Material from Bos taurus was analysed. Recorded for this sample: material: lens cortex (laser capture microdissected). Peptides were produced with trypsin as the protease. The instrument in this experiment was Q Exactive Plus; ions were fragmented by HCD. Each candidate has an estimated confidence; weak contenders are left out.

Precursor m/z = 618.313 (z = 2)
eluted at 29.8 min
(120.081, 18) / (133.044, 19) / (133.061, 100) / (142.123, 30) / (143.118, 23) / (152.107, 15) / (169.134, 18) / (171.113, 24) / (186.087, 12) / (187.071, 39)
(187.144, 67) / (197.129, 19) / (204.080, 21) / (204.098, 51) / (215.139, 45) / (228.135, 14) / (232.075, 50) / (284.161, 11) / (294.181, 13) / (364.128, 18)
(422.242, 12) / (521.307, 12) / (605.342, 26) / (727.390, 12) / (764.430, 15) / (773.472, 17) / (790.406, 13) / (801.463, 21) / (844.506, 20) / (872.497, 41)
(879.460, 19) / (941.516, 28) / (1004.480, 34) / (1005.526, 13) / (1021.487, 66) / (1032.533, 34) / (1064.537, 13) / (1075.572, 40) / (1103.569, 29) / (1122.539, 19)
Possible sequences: {"LTSFRPVAC[+57.0215]AN": 0.99}
Mods: carbamidomethylation on C9
Monoisotopic mass: 1234.6128 Da
Share of listed intensity explained: 76%
Protein match: Beta-crystallin A4 (CRYBA4, P11842)
Location: 105-115
Observed mass: 1234.611 Da
Specificity: one end was not made by the enzyme
Ions assigned: imm F 120.081, imm C(cam) 133.044, y1+ 133.061, internal VA-CO 143.118, internal VA 171.113, y2-H2O+ 186.087, y2-NH3+ 187.071, a2+ 187.144, b2-H2O+ 197.129, internal AC[+57.0215]-CO 204.080, y2+ 204.098, b2+ 215.139, internal AC[+57.0215] 232.075, b3-H2O+ 284.161, y3+ 364.128, b5+ 605.342, a7+ 773.472, b7+ 801.463, a8+ 844.506, b8+ 872.497, y9+ 1021.487, b9+ 1032.533, a10+ 1075.572, b10+ 1103.569, y10+ 1122.539